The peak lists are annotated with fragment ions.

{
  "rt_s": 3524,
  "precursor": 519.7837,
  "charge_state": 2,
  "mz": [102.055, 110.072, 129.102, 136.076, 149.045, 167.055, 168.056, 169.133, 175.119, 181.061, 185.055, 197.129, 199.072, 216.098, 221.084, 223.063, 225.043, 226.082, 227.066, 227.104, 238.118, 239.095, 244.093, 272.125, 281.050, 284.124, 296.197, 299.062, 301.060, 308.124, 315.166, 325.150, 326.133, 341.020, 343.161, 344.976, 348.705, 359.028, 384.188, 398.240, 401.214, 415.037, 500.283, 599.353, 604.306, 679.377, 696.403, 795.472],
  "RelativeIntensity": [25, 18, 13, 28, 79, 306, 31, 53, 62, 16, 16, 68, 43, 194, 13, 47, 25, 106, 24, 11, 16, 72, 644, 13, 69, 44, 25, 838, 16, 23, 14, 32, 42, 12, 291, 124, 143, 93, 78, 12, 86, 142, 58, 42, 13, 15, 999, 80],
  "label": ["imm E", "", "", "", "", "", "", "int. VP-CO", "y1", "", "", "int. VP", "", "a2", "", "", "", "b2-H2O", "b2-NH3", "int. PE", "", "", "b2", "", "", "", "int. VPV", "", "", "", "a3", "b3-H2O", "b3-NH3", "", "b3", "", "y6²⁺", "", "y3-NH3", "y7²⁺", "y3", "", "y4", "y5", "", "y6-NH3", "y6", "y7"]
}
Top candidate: NEVPVVPER
Confidence in the match: 99%
Mods: none
Elemental formula: C45H75N13O15
Mass error: +2.2 ppm
Bonds covered: 6 of 8
Protein: Alpha-2-macroglobulin-P (A2m, Q6GQT1)
Protein's organism: Mus musculus
Order taken from the database: N1-E2, P7-E8

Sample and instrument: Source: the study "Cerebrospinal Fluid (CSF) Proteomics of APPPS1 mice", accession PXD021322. The sample was prepared from Mus musculus. Experimental condition: material: cerebrospinal fluid; time: adult. Proteins were cut into peptides with trypsin. Measured on Q Exactive (HCD).